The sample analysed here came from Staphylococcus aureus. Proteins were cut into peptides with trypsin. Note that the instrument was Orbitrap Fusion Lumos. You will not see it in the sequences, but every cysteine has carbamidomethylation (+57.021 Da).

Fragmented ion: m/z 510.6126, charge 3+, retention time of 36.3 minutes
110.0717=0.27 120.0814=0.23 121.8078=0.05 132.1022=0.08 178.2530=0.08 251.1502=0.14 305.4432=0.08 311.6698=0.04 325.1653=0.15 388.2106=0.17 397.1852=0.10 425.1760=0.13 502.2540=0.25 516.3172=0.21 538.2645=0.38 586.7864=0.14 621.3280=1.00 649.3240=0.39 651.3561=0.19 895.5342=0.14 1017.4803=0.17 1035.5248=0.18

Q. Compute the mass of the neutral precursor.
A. 1528.816 Da, where the mass equals 3 times (m/z − 1.00728).

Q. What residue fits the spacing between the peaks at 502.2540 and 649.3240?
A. The gap comes to 147.0700. The residue that fits is phenylalanine (F), residue mass 147.0684.

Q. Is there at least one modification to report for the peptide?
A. None to report.

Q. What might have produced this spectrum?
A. LHHNFVGTEHILL, very strong

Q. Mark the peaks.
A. 110.0717 [imm(H)], 120.0814 [imm(F)], 132.1022 [y1], 251.1502 [b2], 325.1653 [b5²⁺], 388.2106 [b3], 502.2540 [b4], 586.7864 [b10²⁺], 621.3280 [a5], 649.3240 [b5]